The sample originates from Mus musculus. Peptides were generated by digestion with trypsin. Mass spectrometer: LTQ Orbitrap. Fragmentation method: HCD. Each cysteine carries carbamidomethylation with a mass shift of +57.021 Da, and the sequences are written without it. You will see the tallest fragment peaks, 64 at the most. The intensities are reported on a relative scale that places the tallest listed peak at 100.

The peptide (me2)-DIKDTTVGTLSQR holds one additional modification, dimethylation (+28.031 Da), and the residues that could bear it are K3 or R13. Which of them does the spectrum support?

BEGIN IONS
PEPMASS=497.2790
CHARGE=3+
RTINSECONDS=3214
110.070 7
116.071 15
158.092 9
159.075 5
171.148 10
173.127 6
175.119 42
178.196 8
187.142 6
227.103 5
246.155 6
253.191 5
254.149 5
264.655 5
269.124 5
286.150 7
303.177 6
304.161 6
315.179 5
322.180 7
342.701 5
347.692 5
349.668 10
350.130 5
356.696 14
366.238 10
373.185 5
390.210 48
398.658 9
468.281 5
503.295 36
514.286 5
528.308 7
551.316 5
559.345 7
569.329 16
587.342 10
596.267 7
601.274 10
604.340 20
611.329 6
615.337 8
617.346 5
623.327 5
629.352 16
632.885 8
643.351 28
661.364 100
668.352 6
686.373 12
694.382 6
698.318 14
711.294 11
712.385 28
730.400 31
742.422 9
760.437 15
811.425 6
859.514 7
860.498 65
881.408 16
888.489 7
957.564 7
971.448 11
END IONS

Agreement with y(1) at 175.119, y(3) at 390.210 and y(6) at 661.364 is found for K3 but not for R13. The modified residue is K3: (me2)-DIK(me2)DTTVGTLSQR.

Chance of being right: 0.90
Peak identities: a(1) = 116.071 | y(1)-NH3 = 158.092 | GT internal = 159.075 | y(1) = 175.119 | b(4)(2+) = 264.655 | y(2)-NH3 = 286.150 | y(2) = 303.177 | b(5)(2+) = 315.179 | y(6)-H2O(2+) = 322.180 | b(6)-H2O(2+) = 356.696 | y(3)-NH3 = 373.185 | y(3) = 390.210 | y(4) = 503.295 | b(4) = 528.308 | y(5) = 604.340 | y(11)(2+) = 617.346 | b(5) = 629.352 | y(6)-H2O = 643.351 | y(6) = 661.364 | b(6)-H2O = 712.385 | b(6) = 730.400 | y(7)-H2O = 742.422 | y(7) = 760.437